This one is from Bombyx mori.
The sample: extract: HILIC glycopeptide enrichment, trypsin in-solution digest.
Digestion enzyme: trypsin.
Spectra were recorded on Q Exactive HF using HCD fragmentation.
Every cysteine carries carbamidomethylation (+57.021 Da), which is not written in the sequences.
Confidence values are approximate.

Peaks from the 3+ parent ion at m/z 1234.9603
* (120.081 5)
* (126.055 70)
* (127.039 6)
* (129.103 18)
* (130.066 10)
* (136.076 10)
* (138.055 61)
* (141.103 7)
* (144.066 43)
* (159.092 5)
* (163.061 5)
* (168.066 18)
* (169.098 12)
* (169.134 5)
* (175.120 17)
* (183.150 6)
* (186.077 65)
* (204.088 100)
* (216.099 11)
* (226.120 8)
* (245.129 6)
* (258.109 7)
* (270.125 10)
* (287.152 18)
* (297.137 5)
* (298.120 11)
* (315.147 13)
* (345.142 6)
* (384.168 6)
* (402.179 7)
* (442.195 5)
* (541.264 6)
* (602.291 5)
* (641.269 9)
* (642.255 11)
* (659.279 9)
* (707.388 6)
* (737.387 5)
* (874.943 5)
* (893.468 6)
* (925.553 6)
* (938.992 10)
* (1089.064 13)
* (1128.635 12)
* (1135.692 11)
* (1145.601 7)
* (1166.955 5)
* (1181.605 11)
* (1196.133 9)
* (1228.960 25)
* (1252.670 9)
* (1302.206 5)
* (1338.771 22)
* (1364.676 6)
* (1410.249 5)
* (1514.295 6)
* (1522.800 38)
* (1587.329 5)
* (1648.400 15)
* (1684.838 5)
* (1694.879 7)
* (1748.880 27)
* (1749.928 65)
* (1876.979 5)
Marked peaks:
1522.800	y26^2
1748.880	y14
1228.960	p-18^3
287.152	a2
175.120	y1
315.147	b2
1089.064	y18^2
642.255	b5-17
298.120	b2-17
136.076	immonium Y
938.992	y15^2
641.269	b5-18
1252.670	y21^2
659.279	b5
1196.133	y20^2
1694.879	y29^2
1145.601	y19^2
402.179	b3
1364.676	y10
384.168	b3-18
345.142	int SQE
707.388	y5
893.468	y6
541.264	int PQSEV
1514.295	y26-17^2
297.137	b2-18
1410.249	y24^2
159.092	immonium W
442.195	int SQEP
1876.979	y15
1302.206	y22^2
874.943	y14^2
1587.329	y27^2
Proposed sequence: QWSQEPQSEVLTISNVKPSSITNQQWYQQIR
Match probability: 0.99
Modifications: none
Elemental formula: C163H252N46O53
Error: +4.1 ppm
Share of listed intensity explained: 34%
Cleavages seen: 16 of 30
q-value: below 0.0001
Observed mass: 3701.859 Da
Stretches of unproven order: Q1-W2, P6-Q7, S8-E9, S14-V16, P18-I21, T22-Q25, Y27-I30